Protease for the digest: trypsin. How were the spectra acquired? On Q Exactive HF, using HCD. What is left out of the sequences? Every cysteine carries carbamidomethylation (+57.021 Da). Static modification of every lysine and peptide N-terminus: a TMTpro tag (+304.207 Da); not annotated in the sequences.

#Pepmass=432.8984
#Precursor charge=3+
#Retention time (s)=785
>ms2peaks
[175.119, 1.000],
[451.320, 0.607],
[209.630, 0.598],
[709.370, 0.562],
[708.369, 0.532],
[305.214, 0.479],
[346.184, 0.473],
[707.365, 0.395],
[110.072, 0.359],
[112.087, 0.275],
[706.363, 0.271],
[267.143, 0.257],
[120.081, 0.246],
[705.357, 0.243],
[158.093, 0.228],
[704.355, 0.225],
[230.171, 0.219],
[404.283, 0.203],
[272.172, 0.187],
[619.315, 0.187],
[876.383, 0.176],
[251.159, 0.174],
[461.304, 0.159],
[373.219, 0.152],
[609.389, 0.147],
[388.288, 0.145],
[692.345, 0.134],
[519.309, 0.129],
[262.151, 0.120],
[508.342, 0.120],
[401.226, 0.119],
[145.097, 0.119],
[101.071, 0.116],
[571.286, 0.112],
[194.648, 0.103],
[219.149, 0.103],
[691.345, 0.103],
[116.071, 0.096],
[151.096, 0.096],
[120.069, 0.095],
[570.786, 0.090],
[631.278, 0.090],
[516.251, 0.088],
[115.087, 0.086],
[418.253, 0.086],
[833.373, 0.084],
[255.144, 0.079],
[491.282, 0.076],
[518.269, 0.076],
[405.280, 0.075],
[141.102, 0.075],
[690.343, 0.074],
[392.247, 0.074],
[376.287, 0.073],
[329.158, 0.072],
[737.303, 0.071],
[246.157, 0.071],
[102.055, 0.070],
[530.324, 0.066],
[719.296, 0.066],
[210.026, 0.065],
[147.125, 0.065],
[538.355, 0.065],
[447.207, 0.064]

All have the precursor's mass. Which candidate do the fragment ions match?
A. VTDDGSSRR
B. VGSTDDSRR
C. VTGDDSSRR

VGSTDDSRR, choice B. b and y ions matched: 5 for A, 7 for B and 5 for C.

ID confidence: 99%
Fragment assignments: 112.087 (immonium R-NH3) | 158.093 (y1-NH3) | 175.119 (y1) | 209.630 (y3 2+) | 267.143 (y4 2+) | 305.214 (cleaved tag) | 376.287 (a1) | 401.226 (y3-NH3) | 404.283 (b1) | 418.253 (y3) | 447.207 (y8 2+) | 461.304 (b2) | 516.251 (y4-NH3) | 530.324 (b3-H2O) | 631.278 (y5-NH3) | 876.383 (y8-NH3)